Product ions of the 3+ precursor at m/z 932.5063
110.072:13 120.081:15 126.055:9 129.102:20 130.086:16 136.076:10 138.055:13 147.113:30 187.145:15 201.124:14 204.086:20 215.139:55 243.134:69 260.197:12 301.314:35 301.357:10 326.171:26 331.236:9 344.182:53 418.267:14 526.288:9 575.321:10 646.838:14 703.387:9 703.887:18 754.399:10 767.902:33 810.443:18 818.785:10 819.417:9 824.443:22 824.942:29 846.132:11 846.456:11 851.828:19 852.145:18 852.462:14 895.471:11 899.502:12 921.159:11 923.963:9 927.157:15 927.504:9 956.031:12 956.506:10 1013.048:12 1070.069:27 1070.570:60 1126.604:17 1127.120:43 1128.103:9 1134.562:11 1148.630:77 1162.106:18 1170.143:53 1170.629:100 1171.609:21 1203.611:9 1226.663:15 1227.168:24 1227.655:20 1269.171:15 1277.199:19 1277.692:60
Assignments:
1148.630: y11
243.134: b2
1070.570: y19++ isotope
215.139: a2
1170.143: y21++
344.182: b3
767.902: b13++
147.113: y1
824.942: b14++ isotope
1070.069: y19++
326.171: b3-H2O
1227.168: y22++ isotope
824.443: b14++
129.102: y1-H2O
1277.199: y23++
1126.604: y20++
130.086: y1-NH3
120.081: F immonium
1226.663: y22++
418.267: y4
201.124: y4-NH3++
110.072: H immonium
1013.048: y18++
260.197: y2
956.031: y17++
754.399: b7-NH3
526.288: y10++
331.236: y3
703.387: b12++
Likeliest peptide: LETLSLNNNHLRELPSTFGQLSALK (confidence 0.99)
Molecular formula: C123H203N35O39; Precursor mass error: -0.2 ppm; Matched intensity: 55%; Backbone bonds with an ion: 15 of 24; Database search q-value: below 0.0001; Protein: Leucine-rich repeat-containing protein 57 (Lrrc57, Q9D1G5); Protein's organism: Mus musculus

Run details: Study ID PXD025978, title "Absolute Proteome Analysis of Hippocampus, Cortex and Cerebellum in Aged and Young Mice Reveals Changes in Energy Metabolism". The sample comes from Mus musculus. Sample details: strain: C57BL/10J; extract: SDS lysate, MED FASP LysC and trypsin digest. The protease here was trypsin. Data were collected with HCD fragmentation on Q Exactive HF.